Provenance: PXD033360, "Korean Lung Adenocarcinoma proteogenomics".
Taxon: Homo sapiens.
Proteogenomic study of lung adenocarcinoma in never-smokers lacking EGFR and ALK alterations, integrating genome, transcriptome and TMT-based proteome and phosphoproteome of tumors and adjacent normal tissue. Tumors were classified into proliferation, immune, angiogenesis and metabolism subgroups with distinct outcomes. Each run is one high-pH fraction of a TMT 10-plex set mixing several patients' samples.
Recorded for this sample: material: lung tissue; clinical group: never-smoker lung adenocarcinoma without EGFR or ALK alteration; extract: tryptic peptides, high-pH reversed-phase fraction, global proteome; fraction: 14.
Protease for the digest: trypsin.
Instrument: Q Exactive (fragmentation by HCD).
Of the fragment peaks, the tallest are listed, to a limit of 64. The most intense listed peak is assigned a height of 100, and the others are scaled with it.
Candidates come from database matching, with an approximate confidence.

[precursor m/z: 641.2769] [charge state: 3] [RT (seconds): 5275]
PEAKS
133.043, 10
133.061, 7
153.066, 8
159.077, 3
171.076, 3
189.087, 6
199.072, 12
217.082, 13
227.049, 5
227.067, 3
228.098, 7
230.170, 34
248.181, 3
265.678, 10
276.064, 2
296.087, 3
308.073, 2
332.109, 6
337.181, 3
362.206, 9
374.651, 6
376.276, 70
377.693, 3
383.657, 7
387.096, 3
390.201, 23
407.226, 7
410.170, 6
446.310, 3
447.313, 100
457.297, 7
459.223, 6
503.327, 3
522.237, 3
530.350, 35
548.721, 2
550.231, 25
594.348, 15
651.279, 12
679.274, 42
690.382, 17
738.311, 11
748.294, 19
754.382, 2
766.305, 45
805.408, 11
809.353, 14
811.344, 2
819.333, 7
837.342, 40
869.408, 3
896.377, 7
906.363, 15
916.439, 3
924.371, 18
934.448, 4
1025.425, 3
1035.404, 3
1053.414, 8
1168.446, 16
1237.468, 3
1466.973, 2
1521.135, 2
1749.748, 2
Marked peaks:
* 447.31 = y2
* 376.28 = y1
* 766.31 = b4
* 679.27 = b3
* 837.34 = b5
* 530.35 = y3-CH4SO
* 230.17 = intact tag
* 550.23 = b2
* 390.20 = b1
* 748.29 = b4-H2O
* 924.37 = b6
* 690.38 = y4-CH4SO
* 1168.45 = b8
* 906.36 = b6-H2O
* 594.35 = y3
* 809.35 = a5
* 217.08 = internal-ES
* 651.28 = a3
* 199.07 = internal-ES-H2O
* 738.31 = a4
* 805.41 = y5-CH4SO
* 133.04 = imm(C(cam))
* 362.21 = a1
* 1053.41 = b7
* 896.38 = a6
* 819.33 = b5-H2O
* 332.11 = internal-SED
* 189.09 = internal-ES-CO
* 934.45 = y6-CH4SO
* 1025.43 = a7
* 1035.40 = b7-H2O
* 522.24 = a2
* 159.08 = internal-SA
* 377.69 = y4^2+
* 869.41 = y5
* 308.07 = internal-C(+57.02)M(+15.99)
* 754.38 = y4
* 276.06 = internal-DC(+57.02)
Match: (+229.16)-C(+57.02)C(+57.02)ESASEDC(+57.02)M(+15.99)AK(+229.16) (0.99)
Elemental formula: C68[13C]8H126N18[15N]2O29S4 | Intensity explained: 85% | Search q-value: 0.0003 | Residues the ladder does not order: none